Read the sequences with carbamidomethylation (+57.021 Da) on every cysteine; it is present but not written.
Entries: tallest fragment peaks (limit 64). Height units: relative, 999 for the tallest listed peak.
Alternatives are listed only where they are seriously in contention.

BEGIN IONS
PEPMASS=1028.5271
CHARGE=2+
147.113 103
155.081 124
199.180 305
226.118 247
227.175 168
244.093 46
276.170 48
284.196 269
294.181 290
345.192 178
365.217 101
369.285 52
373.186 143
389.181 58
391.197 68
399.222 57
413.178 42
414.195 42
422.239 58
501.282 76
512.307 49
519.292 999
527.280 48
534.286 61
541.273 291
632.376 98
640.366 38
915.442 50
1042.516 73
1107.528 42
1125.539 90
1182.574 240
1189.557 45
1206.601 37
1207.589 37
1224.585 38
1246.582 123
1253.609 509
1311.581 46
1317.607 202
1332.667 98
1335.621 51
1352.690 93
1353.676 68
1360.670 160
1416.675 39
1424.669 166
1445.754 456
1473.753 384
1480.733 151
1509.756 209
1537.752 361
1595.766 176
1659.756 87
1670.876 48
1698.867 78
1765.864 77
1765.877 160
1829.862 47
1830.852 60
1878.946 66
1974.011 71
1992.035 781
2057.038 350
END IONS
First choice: IIGLDQVAGM(ox)SETALPGAFK and a sodium ion in place of a proton (+21.982 Da), position not fixed by the fragments (0.90)
Protein match: Myosin-9 (Myh9, Q62812) | Position in protein: 618-637
Ions assigned: 519.292 -> y5, 1253.609 -> y13-64, 1473.753 -> b15-64, 1537.752 -> b15, 199.180 -> a2, 294.181 -> y2, 284.196 -> b3, 226.118 -> int(PGA), 1182.574 -> y12-64, 1509.756 -> a15, 1317.607 -> y13, 1595.766 -> y16-64, 227.175 -> b2, 1424.669 -> b14, 1360.670 -> b14-64, 1480.733 -> y15-64, 373.186 -> int(PGAF), 1246.582 -> y12, 147.113 -> y1, 365.217 -> y3, 632.376 -> y6, 1659.756 -> y16, 1698.867 -> b18-64, 1765.864 -> y18-64, 1042.516 -> y10, 1878.946 -> y19-64, 1830.852 -> y18 iso1, 422.239 -> y4, 399.222 -> int(IGLD), 1335.621 -> b13-18, 915.442 -> y18^2, 512.307 -> b5, 276.170 -> y2-18, 1829.862 -> y18, 1189.557 -> y11, 414.195 -> int(GLDQ), 1416.675 -> y14, 640.366 -> b6

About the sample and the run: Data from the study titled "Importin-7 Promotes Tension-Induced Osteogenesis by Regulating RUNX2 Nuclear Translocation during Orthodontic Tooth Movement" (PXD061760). The sample material stems from Rattus norvegicus. Proteins were cut into peptides with trypsin. Instrument | Q Exactive. Peaks come from MaxQuant's processed lists, in which most multiply charged fragments are given as 1+.